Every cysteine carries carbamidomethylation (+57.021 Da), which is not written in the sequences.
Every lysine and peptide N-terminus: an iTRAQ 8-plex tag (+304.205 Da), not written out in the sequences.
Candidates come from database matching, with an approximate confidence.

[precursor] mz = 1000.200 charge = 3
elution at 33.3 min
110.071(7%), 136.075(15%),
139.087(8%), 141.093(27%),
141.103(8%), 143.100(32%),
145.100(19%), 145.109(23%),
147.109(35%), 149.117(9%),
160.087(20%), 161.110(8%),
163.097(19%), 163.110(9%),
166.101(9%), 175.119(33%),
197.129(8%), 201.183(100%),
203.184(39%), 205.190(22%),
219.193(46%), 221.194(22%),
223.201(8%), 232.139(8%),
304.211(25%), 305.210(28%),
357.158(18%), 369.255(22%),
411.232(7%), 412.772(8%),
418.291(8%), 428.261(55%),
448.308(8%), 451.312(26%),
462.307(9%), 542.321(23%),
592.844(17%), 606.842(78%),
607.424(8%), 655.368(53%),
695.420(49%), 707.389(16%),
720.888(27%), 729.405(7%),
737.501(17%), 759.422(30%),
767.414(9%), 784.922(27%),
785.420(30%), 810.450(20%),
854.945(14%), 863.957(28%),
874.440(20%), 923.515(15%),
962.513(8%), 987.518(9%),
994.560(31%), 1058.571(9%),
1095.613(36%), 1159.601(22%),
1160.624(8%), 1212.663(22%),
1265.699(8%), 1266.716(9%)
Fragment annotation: 175.119 = y1 | 232.139 = y2 | 428.261 = y4 | 759.422 = y7 | 874.440 = y8 | 987.518 = y9 | 1058.571 = y10 | 1159.601 = y11 | 737.501 = b1 | 369.255 = b1 2+ | 412.772 = b2 2+ | 462.307 = b3 2+ | 542.321 = b4 2+ | 1212.663 = b5 | 606.842 = b5 2+ | 655.368 = b6 2+ | 720.888 = b7 2+ | 784.922 = b8 2+ | 863.957 = b10 2+ | 411.232 = y4-NH3 | 695.420 = y7-CH4SO | 994.560 = y10-CH4SO | 1095.613 = y11-CH4SO | 854.945 = b10-H2O 2+ | 962.513 = b12-NH3 2+ | 357.158 = internal-PMQ | 305.210 = tag ion | 785.420 = b8 2+ M+1
Peptide call: KSVCEPMQTGITAIDAM[Oxidation]IPVGR [confident]
Chemical formula: C114[13C]14H220N34[15N]2O39S3 | Intensity explained: 52% | Cleavages seen: 17 of 21 | From protein: ATP synthase subunit alpha (atpA, B0JWV1) | Protein's organism: Microcystis aeruginosa | Neutral mass: 2997.578 Da | Order not fixed by the main ion series: T9-G10, A16-I18, P19-V20

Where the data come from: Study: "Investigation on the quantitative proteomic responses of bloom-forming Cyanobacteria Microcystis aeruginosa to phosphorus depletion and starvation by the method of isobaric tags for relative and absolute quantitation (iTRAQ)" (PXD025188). Origin (species): Microcystis aeruginosa. Sample details: strain: FACHB-905; material: cells; medium: BG-11 with varied phosphorus; time: 7 days; mixed conditions: phosphorus 5.4 mg/L (2 replicates), 0.054 mg/L (3 replicates), 0 mg/L (3 replicates); fraction: SCX fraction 10. Protein digestion was performed with trypsin. MS/MS on Q Exactive HF, fragmentation by HCD.